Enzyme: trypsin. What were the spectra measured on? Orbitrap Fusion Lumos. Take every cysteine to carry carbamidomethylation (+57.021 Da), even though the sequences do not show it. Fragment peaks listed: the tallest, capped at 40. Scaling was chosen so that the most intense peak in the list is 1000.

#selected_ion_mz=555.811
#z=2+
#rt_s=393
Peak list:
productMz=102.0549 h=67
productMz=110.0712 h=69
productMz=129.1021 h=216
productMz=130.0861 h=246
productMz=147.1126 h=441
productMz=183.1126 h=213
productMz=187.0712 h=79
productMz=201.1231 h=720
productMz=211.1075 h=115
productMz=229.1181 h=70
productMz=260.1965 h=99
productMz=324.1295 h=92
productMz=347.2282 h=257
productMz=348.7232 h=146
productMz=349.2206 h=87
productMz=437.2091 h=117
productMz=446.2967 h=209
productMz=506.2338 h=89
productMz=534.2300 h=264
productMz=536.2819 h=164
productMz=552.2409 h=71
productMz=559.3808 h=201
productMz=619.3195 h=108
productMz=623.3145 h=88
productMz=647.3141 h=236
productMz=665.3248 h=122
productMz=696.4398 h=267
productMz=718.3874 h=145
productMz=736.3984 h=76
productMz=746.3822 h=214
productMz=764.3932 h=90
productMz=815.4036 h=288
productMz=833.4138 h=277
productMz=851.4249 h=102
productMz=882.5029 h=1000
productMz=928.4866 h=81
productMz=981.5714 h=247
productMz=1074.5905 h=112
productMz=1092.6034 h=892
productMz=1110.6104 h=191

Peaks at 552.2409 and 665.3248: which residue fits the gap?
Taking the difference yields 113.0839, in agreement with leucine or isoleucine (L/I), residue mass 113.0841.

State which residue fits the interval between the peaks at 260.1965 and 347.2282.
The spacing of 87.0317 matches serine (S), whose residue mass is 87.0320.

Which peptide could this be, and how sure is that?
EVGEHLVSIK
How sure: firm

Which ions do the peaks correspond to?
102.0549	a1
110.0712	imm(H)
129.1021	y1-H2O
130.0861	y1-NH3
147.1126	y1
187.0712	int. GE
201.1231	a2
211.1075	b2-H2O
229.1181	b2
260.1965	y2
324.1295	int. GEH
347.2282	y3
348.7232	y6++
446.2967	y4
534.2300	b5-H2O
552.2409	b5
559.3808	y5
647.3141	b6-H2O
665.3248	b6
696.4398	y6
736.3984	a7
746.3822	b7-H2O
764.3932	b7
833.4138	b8-H2O
851.4249	b8
882.5029	y8
981.5714	y9
1110.6104	precursor

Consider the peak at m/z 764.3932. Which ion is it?
The ion b7 gives the peak at m/z 764.3932; it corresponds to the first 7 residues (EVGEHLV), charge 1+.

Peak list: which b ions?
b2, b5, b6, b7 and b8.